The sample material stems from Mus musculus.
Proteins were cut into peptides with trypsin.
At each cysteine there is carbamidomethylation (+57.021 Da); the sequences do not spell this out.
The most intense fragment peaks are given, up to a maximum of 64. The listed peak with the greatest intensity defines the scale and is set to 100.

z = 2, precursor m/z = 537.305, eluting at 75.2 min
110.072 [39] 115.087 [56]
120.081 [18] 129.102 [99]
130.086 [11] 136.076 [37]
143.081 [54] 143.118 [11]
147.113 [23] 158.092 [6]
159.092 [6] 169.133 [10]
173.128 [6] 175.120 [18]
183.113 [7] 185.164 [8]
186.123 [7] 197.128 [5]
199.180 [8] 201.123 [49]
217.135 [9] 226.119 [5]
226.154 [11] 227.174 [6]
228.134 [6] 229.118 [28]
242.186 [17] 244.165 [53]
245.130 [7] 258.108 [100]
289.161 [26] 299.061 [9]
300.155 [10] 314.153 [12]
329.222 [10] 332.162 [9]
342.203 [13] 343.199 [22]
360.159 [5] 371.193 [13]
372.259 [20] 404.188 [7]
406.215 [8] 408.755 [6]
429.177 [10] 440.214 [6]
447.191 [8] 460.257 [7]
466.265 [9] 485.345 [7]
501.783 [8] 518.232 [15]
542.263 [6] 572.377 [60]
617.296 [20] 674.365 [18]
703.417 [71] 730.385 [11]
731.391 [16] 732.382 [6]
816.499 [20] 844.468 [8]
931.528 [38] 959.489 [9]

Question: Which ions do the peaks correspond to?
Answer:
* 147.11 = y1
* 244.17 = y2
* 372.26 = y3
* 485.35 = y4
* 572.38 = y5
* 703.42 = y6
* 816.50 = y7
* 408.76 = y7 2+
* 931.53 = y8
* 466.27 = y8 2+
* 501.78 = y9 2+
* 143.08 = b2
* 258.11 = b3
* 371.19 = b4
* 129.10 = y1-H2O
* 130.09 = y1-NH3
* 226.15 = y2-H2O
* 115.09 = a2
* 343.20 = a4
* 173.13 = internal-SL-CO
* 183.11 = internal-SL-H2O
* 201.12 = internal-SL
* 217.14 = internal-LM-CO
* 229.12 = internal-DL
* 242.19 = internal-LK
* 245.13 = internal-LM
* 300.16 = internal-ADL
* 314.15 = internal-LMS-H2O
* 332.16 = internal-LMS
* 360.16 = internal-DLM
* 447.19 = internal-DLMS
* 460.26 = internal-MSLK

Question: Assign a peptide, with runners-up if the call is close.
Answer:
#1 AADLMSLKPK [0.99]

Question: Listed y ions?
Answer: y1, y2, y3, y4, y5, y6, y7, y8 and y9.

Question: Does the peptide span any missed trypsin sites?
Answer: Count: 0.

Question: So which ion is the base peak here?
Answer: That's b3 at m/z 258.108, in other words the first 3 residues (AAD), charge 1+.